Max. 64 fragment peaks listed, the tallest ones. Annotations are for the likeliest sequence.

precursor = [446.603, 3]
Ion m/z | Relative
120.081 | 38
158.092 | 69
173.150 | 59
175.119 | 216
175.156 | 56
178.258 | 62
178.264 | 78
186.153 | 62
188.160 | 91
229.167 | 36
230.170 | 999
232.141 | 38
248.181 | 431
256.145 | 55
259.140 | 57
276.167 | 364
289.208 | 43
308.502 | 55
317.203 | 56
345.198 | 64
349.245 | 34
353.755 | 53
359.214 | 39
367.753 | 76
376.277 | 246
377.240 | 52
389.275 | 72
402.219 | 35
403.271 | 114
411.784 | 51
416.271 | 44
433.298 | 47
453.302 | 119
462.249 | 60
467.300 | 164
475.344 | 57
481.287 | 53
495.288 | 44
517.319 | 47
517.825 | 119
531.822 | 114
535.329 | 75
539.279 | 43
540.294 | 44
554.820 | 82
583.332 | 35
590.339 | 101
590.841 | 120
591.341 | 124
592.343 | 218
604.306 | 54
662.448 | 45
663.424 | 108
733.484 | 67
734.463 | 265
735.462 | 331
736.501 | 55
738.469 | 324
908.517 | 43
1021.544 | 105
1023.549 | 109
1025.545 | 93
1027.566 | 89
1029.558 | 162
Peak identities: 175.119 y(1), 276.167 y(2), 604.306 y(5), 481.287 y(6)++, 377.240 b(1), 367.753 b(2)++, 403.271 b(3)++, 467.300 b(4)++, 531.822 b(5)++, 158.092 y(1)-NH3, 259.140 y(2)-NH3, 349.245 a(1), 120.081 imm F, 230.170 tag ion
Hits: {"[TMT6plex]-FK[TMT6plex]AQETR": 0.99}
Elemental formula: C54[13C]8H102N14[15N]2O16
Monoisotopic mass: 1336.7869 Da
Backbone bonds with an ion: 6 of 6
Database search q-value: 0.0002
Observed mass: 1336.787 Da
Residues whose order the peaks leave open: none

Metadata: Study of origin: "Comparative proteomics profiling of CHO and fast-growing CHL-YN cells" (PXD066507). Sample: Cricetulus griseus. Sample conditions: tmt channels: CHO-K1-IgG cells, CHL-YN-IgG cells, lung tissue (triplicates); fraction: 12. The peptides result from digestion with trypsin. The fragmentation method was HCD, and the measurements were made on Orbitrap Fusion Lumos.